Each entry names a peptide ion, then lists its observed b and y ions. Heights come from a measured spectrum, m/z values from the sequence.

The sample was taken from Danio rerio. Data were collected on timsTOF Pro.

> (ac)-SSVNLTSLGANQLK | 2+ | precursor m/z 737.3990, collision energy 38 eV
(217.082 24) b2
(260.197 21) y2
(316.150 64) b3
(388.255 18) y3
(430.193 25) b4
(502.298 43) y4
(543.277 66) b5
(573.336 28) y5
(630.357 100) y6
(644.325 13) b6
(731.357 13) b7
(743.441 51) y7
(830.473 71) y8
(844.441 33) b8
(901.463 13) b9
(931.521 62) y9
(1044.605 23) y10
(1158.648 26) y11

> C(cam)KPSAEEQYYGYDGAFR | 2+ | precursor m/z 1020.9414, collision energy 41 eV
(289.133 100) b2
(450.246 82) y4
(473.218 55) b4
(544.255 68) b5
(565.273 82) y5
(673.297 70) b6
(728.336 41) y6
(785.358 45) y7
(802.340 21) b7
(948.421 23) y8
(1111.484 82) y9
(1239.543 43) y10
(1256.525 55) b10
(1368.585 41) y11
(1568.665 18) y13

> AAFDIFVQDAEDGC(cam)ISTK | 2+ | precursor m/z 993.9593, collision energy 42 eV
(248.160 49) y2
(290.150 12) b3
(335.193 42) y3
(405.177 100) b4
(448.277 21) y4
(518.261 82) b5
(608.307 23) y5
(665.329 69) y6
(665.329 93) b6
(764.398 53) b7
(780.356 9) y7
(892.456 41) b8
(909.398 41) y8
(980.435 32) y9
(1007.483 53) b9
(1078.520 17) b10
(1095.462 80) y10
(1207.563 8) b11
(1223.521 20) y11
(1322.589 45) y12
(1322.590 16) b12
(1469.658 8) y13

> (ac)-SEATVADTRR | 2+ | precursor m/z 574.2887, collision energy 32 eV
(259.092 76) b2
(330.130 100) b3
(331.220 23) y2
(431.177 53) b4
(432.268 74) y3
(530.246 24) b5
(547.295 31) y4
(601.283 22) b6
(618.332 23) y5
(717.400 24) y6
(818.448 7) y7
(889.485 22) y8
(973.458 29) b9

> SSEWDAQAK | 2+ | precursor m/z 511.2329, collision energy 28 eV
(304.114 25) b3
(346.208 54) y3
(417.246 19) y4
(490.193 32) b4
(532.273 100) y5
(718.352 40) y6
(847.394 29) y7
(934.427 7) y8

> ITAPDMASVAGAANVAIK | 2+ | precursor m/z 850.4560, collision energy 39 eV
(215.139 4) b2
(260.197 7) y2
(286.176 6) b3
(331.234 23) y3
(383.229 4) b4
(430.302 4) y4
(498.256 1) b5
(544.345 9) y5
(615.382 7) y6
(629.296 3) b6
(686.420 15) y7
(700.333 12) b7
(743.441 50) y8
(787.365 3) b8
(814.478 100) y9
(886.434 7) b9
(913.547 32) y10
(957.471 2) b10
(1000.579 38) y11
(1014.492 2) b11
(1071.616 41) y12
(1085.530 3) b12
(1156.567 3) b13
(1202.656 9) y13
(1270.610 1) b14
(1317.683 1) y14
(1369.678 1) b15
(1414.736 1) y15
(1440.715 1) b16
(1485.773 2) y16

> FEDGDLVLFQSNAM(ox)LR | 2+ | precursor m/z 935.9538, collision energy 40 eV
(277.118 100) b2
(392.145 16) b3
(435.238 36) y3
(449.167 19) b4
(506.276 43) y4
(564.194 18) b5
(620.318 20) y5
(677.278 43) b6
(707.350 7) y6
(776.346 31) b7
(835.409 8) y7
(889.430 9) b8
(982.477 27) y8
(1036.499 7) b9
(1095.562 33) y9
(1164.557 36) b10
(1194.630 20) y10
(1307.714 9) y11
(1436.669 31) b13

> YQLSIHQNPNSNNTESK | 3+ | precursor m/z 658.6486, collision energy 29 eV
(234.145 6) y2
(292.129 100) b2
(363.187 34) y3
(371.698 35) b6^2+
(390.180 25) y7^2+
(405.213 35) b3
(435.727 36) b7^2+
(464.235 20) y4
(492.245 21) b4
(492.749 34) b8^2+
(495.728 62) y9^2+
(541.275 38) b9^2+
(552.749 39) y10^2+
(578.278 14) y5
(598.296 44) b10^2+
(605.329 18) b5
(616.779 31) y11^2+
(685.308 44) y12^2+
(692.321 31) y6
(741.850 26) y13^2+
(742.388 34) b6
(779.353 34) y7
(785.366 55) y14^2+
(841.908 72) y15^2+
(870.447 17) b7
(870.900 34) b15^2+
(893.396 48) y8
(905.938 36) y16^2+
(984.490 31) b8
(990.449 20) y9
(1104.492 17) y10
(1232.550 6) y11